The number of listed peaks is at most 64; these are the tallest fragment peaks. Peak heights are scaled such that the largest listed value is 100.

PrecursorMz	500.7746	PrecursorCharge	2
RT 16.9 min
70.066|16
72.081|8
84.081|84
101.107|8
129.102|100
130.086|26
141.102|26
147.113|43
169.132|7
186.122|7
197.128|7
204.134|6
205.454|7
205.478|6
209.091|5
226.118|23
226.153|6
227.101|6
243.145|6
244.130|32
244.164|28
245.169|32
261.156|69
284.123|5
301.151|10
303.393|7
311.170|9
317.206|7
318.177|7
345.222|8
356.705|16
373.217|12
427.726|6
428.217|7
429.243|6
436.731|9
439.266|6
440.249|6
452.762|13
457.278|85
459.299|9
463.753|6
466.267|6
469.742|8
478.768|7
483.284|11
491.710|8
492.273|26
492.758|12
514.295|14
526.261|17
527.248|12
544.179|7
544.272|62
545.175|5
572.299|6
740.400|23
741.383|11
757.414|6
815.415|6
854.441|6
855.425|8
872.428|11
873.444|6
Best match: (cam)-KDKDPVNK [90%]
Elemental formula: C42H73N13O15; Mass error: -0.3 ppm; Intensity explained: 63%; Bond coverage: 6 of 7; Taxon: Homo sapiens; Measured neutral mass: 999.535 Da
Peak annotations:
129.102 → y1-H2O
457.278 → y4
84.081 → Imm-K-NH3
261.156 → y2
544.272 → b4
147.113 → y1
244.130 → y2-NH3
130.086 → y1-NH3
740.400 → b6
526.261 → b4-H2O
70.066 → Imm-P
527.248 → b4-NH3
301.151 → b2
311.170 → internal PVN
101.107 → Imm-K
72.081 → Imm-V
186.122 → b1
197.128 → internal PV
169.132 → internal PV-CO
427.726 → b7²⁺
429.243 → b3
854.441 → b7
439.266 → y4-H2O
243.145 → y2-H2O
572.299 → y5
815.415 → y7
440.249 → y4-NH3
284.123 → b2-NH3

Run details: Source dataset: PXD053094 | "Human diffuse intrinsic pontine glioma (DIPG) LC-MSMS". Sample species: Homo sapiens. Conditions of this sample: material: anti-Flag immunoprecipitate from whole-cell lysate; extract: Flag affinity pull-down, SDS-PAGE gel bands. Protease for the digest: trypsin. Mass spectrometer: Q Exactive HF. Fragmentation method: HCD.